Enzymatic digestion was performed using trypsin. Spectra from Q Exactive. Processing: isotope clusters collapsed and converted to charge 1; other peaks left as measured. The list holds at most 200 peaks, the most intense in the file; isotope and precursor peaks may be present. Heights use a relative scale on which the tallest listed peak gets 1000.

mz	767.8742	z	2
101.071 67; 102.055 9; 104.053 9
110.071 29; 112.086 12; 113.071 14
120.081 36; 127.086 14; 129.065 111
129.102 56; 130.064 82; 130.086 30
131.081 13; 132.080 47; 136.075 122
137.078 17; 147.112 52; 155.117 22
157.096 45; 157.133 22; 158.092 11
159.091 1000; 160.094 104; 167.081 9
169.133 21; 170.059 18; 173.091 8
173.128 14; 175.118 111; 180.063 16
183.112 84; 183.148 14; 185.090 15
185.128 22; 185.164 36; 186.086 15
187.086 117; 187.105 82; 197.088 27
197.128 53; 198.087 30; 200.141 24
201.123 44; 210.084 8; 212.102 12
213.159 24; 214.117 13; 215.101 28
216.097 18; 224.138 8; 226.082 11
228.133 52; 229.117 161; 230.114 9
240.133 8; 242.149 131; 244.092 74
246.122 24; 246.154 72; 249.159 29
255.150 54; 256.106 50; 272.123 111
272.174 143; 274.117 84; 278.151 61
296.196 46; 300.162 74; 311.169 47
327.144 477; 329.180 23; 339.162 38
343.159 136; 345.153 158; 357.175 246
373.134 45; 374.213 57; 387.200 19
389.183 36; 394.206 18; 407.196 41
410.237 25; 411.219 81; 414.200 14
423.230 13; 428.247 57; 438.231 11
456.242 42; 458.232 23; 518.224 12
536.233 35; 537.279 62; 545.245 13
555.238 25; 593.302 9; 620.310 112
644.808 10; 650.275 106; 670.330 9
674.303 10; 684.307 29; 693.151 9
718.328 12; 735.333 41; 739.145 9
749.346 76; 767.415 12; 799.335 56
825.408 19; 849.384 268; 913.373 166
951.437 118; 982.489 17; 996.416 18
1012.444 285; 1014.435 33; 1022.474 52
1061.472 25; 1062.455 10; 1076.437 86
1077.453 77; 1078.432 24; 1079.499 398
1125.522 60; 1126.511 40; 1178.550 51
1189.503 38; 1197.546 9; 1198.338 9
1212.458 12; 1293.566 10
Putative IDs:
1) GALDVGATTVNEEMK | confident, 99%
Formula: C63H107N17O25S
Calculated mass: 1533.7345 Da
Precursor mass error: -0.4 ppm
Share of listed intensity explained: 28%
Neutral mass: 1533.734 Da
Annotated peaks: 101.07 (a2), 102.06 (imm. E), 104.05 (imm. M), 129.07 (b2), 129.10 (y1-H2O), 130.09 (y1-NH3), 147.11 (y1), 212.10 (internal-GAT-H2O), 224.14 (b3-H2O), 228.13 (internal-VGA), 230.11 (internal-GAT), 242.15 (b3), 272.12 (internal-DVG), 278.15 (y2), 329.18 (a4), 339.16 (b4-H2O), 343.16 (internal-VNE), 357.18 (b4), 373.13 (internal-NEE), 389.18 (y3-H2O), 407.20 (y3), 428.25 (a5), 438.23 (b5-H2O), 456.24 (b5), 518.22 (y4-H2O), 536.23 (y4), 650.28 (y5), 749.35 (y6), 951.44 (y8), 982.49 (b11-NH3), 1022.47 (y9), 1061.47 (y10-H2O), 1079.50 (y10), 1178.55 (y11)